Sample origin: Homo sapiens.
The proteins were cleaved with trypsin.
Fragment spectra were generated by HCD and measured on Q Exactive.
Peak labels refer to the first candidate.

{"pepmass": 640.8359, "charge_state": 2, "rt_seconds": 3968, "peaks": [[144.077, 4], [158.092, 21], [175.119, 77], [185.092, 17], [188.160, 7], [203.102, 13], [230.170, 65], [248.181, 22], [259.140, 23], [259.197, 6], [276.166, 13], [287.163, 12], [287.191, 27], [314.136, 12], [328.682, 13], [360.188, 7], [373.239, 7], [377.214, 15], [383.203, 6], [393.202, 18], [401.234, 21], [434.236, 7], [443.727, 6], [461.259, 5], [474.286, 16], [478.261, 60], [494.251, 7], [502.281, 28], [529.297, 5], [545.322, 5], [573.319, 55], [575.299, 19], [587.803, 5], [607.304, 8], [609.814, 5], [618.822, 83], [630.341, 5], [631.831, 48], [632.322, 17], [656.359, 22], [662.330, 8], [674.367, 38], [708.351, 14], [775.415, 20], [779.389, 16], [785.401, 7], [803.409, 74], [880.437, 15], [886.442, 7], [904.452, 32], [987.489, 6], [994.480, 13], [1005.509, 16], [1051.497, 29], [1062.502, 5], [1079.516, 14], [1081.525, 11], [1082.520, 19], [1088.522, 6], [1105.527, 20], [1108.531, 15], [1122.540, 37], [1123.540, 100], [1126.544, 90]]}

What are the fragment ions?
175.119: y1; 276.166: y2; 377.214: y3; 478.261: y4; 607.304: y5; 708.351: y6; 779.389: y7; 880.437: y8; 994.480: y9; 287.191: b1; 401.234: b2; 502.281: b3; 573.319: b4; 674.367: b5; 803.409: b6; 904.452: b7; 1005.509: b8; 158.092: y1-17; 259.140: y2-17; 360.188: y3-17; 656.359: b5-18; 785.401: b6-18; 886.442: b7-18; 987.489: b8-18; 259.197: a1; 373.239: a2; 474.286: a3; 545.322: a4; 775.415: a6; 631.831: prec-18(2+); 632.322: prec-17(2+); 185.092: internal TT-18; 203.102: internal TT; 230.170: cleaved tag

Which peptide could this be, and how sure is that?
- [+229.1629]-GNTATETTTR (0.99)